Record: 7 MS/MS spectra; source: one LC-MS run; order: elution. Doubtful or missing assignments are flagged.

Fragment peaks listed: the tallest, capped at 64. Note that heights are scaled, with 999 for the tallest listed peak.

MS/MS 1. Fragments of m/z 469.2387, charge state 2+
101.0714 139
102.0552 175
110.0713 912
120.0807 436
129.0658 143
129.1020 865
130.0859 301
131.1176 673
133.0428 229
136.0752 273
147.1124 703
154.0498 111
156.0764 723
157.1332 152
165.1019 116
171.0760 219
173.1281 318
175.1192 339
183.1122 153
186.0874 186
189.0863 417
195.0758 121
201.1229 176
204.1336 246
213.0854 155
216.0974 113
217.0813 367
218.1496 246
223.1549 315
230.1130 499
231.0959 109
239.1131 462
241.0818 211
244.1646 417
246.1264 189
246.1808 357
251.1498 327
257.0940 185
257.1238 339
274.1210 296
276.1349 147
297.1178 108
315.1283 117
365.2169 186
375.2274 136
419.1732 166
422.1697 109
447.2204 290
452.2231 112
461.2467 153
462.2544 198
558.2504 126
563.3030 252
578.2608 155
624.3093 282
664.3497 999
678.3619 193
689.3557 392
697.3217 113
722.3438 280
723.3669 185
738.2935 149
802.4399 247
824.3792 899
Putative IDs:
- IC(cam)TTSEVK - firm
Modified residues: carbamidomethylation on C2
Cleavages seen: 6 of 7
From protein: Uncharacterized protein At2g23090 (At2g23090, O64818)
Species: Arabidopsis thaliana
Fragment matches: E immonium = 102.0552, y1-H2O = 129.1020, y1-NH3 = 130.0859, C(cam) immonium = 133.0428, y1 = 147.1124, a2 = 246.1264, y2 = 246.1808, b2 = 274.1210, internal TTSE = 419.1732, y4 = 462.2544, y5 = 563.3030, y6 = 664.3497, y7 = 824.3792

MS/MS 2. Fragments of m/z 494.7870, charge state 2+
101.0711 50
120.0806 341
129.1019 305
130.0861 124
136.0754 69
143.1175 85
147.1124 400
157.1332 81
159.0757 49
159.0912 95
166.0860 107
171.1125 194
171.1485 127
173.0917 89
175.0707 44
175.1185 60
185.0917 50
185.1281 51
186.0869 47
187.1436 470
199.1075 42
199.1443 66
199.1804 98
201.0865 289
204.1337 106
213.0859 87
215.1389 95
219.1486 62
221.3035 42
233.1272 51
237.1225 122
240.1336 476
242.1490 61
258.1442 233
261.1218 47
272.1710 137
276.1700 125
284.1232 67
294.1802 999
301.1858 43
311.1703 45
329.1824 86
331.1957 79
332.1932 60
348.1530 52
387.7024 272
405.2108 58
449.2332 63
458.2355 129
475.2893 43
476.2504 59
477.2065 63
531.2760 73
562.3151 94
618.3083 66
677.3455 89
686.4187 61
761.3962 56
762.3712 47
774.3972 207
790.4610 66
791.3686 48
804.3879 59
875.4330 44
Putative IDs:
- PTTTLASLGK - tentative
Fragment matches: y1-H2O = 129.1019, y1-NH3 = 130.0861, y1 = 147.1124, a2 = 171.1125, b2 = 199.1075, y2 = 204.1337, y5 = 475.2893, y8 = 790.4610

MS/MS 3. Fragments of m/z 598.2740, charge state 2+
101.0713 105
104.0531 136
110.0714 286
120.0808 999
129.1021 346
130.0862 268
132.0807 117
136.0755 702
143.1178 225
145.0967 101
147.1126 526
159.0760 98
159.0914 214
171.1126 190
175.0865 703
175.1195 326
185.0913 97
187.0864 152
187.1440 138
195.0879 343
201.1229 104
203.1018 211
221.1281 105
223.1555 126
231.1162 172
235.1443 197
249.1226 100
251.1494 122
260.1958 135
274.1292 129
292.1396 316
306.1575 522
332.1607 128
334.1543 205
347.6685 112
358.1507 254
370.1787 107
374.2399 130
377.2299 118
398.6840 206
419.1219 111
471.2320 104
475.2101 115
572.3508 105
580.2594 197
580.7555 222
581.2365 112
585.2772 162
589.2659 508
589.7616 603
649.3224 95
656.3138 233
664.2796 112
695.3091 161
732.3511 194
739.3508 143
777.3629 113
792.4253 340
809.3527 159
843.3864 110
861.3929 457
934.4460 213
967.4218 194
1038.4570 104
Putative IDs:
- FWENDEGGIK with an M+1 precursor - firm
Modified residues: none
Cleavages seen: 5 of 9
Fragment matches: F immonium = 120.0808, y1-H2O = 129.1021, y1-NH3 = 130.0862, y1 = 147.1126, W immonium = 159.0914, y2 = 260.1958, a2 = 306.1575, b2 = 334.1543, y4 = 374.2399, precursor-NH3²⁺ = 589.2659, y7 = 732.3511, y8-H2O = 843.3864, y8 = 861.3929

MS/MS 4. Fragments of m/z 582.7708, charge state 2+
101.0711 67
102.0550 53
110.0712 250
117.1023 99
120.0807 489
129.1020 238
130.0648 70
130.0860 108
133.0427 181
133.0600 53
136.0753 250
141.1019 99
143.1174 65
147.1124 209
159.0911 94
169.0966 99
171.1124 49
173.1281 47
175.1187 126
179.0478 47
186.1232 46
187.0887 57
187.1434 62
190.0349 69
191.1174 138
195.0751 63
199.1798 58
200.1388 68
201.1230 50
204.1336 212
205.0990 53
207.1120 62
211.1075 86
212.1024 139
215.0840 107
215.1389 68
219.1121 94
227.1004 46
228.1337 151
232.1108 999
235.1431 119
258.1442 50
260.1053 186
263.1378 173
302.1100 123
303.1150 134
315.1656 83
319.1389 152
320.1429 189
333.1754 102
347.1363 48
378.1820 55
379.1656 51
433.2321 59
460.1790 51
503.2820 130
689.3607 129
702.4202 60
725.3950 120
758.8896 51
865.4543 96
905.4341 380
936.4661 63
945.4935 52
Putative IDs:
- C(cam)VSEWGLEGK - firm
Modified residues: carbamidomethylation on C1
Cleavages seen: 7 of 9
Fragment matches: E immonium = 102.0550, y1-H2O = 129.1020, y1-NH3 = 130.0860, a1 = 133.0427, y1 = 147.1124, W immonium = 159.0911, y2-H2O = 186.1232, y2 = 204.1336, a2 = 232.1108, b2 = 260.1053, y3-H2O = 315.1656, a3 = 319.1389, y3 = 333.1754, b3 = 347.1363, internal SEWG = 460.1790, y5 = 503.2820, y6 = 689.3607, y8 = 905.4341

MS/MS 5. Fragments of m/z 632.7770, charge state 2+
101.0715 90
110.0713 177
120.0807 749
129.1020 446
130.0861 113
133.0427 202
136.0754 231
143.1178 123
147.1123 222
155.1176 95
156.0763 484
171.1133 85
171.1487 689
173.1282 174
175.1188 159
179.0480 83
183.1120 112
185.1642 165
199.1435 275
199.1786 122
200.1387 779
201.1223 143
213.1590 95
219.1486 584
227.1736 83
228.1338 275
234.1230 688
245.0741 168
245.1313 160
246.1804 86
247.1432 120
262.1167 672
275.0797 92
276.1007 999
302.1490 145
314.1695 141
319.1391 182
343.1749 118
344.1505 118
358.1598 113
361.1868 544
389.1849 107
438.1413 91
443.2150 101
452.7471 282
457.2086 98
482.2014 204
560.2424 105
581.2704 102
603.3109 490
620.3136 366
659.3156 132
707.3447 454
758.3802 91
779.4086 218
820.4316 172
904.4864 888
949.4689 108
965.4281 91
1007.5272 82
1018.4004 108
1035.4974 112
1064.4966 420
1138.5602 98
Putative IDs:
- FVC(cam)NYVYYH - fair
Fragment matches: H immonium = 110.0713, F immonium = 120.0807, C(cam) immonium = 133.0427, Y immonium = 136.0754, y1 = 156.0763, a2 = 219.1486, b2 = 247.1432, y2 = 319.1391, y3 = 482.2014, y4 = 581.2704, y7 = 1018.4004

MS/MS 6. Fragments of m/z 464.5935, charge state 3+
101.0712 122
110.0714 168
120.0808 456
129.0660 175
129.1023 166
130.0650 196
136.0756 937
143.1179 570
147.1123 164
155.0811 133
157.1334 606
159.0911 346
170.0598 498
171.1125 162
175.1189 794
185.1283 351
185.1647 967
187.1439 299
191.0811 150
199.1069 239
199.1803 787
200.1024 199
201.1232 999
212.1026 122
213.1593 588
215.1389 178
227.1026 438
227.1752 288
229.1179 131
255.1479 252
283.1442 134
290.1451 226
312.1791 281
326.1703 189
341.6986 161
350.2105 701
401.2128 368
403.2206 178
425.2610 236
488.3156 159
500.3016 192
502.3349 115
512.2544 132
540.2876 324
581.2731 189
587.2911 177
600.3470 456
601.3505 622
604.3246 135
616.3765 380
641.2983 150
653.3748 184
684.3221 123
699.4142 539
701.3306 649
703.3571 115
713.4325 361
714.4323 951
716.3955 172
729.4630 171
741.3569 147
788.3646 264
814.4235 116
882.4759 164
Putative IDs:
- LAPEVTQLDLHR - good
Modified residues: none
Cleavages seen: 7 of 11
Fragment matches: Q immonium = 101.0712, H immonium = 110.0714, a2 = 157.1334, y1 = 175.1189, b2 = 185.1283, y2 = 312.1791, y10³⁺ = 403.2206, y3 = 425.2610, y4 = 540.2876, y10²⁺ = 604.3246, y5 = 653.3748, y7 = 882.4759

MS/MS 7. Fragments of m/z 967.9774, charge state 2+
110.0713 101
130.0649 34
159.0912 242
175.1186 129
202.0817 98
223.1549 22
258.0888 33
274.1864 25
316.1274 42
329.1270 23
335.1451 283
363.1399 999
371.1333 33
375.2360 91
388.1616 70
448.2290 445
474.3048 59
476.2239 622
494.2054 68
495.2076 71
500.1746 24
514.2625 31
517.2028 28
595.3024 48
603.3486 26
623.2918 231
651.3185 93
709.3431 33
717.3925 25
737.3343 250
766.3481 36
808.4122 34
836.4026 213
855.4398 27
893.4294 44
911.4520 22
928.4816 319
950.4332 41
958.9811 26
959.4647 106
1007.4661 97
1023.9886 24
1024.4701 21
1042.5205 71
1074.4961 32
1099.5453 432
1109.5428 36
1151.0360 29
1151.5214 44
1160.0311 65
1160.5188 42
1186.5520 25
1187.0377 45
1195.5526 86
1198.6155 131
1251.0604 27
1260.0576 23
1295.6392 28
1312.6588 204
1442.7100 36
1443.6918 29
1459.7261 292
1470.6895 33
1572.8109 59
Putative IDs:
- AN(-nh3)GHIFNVGNPNNEVTVR - fair
Fragment matches: H immonium = 110.0713, y1 = 175.1186, y2 = 274.1864, a4 = 335.1451, b4 = 363.1399, y3 = 375.2360, a5 = 448.2290, y4 = 474.3048, b5 = 476.2239, y5 = 603.3486, b6 = 623.2918, a7 = 709.3431, y6 = 717.3925, b7 = 737.3343, a8 = 808.4122, b8 = 836.4026, y15²⁺ = 855.4398, b9 = 893.4294, y8-NH3 = 911.4520, y8 = 928.4816, precursor-NH3²⁺ = 959.4647, b10 = 1007.4661, y9 = 1042.5205, y10 = 1099.5453, y11 = 1198.6155, y12-NH3 = 1295.6392, y12 = 1312.6588, y13-NH3 = 1442.7100, y13 = 1459.7261, y14 = 1572.8109

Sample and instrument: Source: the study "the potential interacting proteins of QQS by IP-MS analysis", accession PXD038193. The biological material was derived from Arabidopsis thaliana. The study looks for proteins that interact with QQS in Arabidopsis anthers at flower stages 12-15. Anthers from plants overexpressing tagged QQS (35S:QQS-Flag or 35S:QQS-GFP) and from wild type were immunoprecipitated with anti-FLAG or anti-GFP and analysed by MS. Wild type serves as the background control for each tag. The enzyme used for digestion was trypsin. The instrument in this experiment was LTQ; ions were fragmented by HCD.